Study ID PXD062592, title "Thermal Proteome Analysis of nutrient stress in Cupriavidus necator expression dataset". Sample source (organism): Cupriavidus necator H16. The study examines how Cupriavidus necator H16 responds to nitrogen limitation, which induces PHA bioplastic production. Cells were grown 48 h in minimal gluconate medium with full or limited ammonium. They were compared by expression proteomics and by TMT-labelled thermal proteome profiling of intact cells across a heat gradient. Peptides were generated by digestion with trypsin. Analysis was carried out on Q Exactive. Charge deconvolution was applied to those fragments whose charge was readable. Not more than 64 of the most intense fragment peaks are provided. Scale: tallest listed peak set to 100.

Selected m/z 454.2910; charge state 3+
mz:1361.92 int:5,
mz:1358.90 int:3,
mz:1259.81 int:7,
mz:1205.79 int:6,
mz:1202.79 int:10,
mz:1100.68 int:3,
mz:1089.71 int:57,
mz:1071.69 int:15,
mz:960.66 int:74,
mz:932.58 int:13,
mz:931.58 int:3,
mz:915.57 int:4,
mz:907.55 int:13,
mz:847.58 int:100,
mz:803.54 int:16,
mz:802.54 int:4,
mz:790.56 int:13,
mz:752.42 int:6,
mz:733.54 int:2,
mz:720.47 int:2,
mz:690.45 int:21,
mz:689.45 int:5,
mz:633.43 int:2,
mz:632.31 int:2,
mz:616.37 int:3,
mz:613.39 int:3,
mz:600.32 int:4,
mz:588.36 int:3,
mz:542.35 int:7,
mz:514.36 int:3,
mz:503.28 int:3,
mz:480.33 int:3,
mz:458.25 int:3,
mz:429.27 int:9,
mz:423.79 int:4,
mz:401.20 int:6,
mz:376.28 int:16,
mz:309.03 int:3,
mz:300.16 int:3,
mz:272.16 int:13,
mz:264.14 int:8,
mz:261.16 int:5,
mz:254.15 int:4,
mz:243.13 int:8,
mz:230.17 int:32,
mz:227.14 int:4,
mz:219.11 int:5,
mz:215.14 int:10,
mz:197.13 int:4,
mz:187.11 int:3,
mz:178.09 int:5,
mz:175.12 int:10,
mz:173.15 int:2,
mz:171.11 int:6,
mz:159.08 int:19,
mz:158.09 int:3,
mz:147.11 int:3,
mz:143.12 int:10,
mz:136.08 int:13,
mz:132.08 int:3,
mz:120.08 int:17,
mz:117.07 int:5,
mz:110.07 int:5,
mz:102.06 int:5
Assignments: 376.28 is y1; 733.54 is y2; 790.56 is y3; 847.58 is y4; 960.66 is y5; 1089.71 is y6; 1202.79 is y7; 1259.81 is y8; 159.08 is b2; 272.16 is b3; 401.20 is b4; 1071.69 is y6-H2O; 254.15 is b3-H2O; 143.12 is internal-GL-CO; 171.11 is internal-GL; 215.14 is internal-LE-CO; 243.13 is internal-LE; 300.16 is internal-GLE; 102.06 is imm(E); 230.17 is cleaved tag
Proposed sequence: TGLEIGGK[TMT6plex]K[TMT6plex]
Probability: 99%
PTMs: a TMT 6/10/11-plex tag on K8 and a TMT 6/10/11-plex tag on K9; Backbone bonds with an ion: 8 of 8; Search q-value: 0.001; Species: Cupriavidus necator; Residues the ladder does not order: none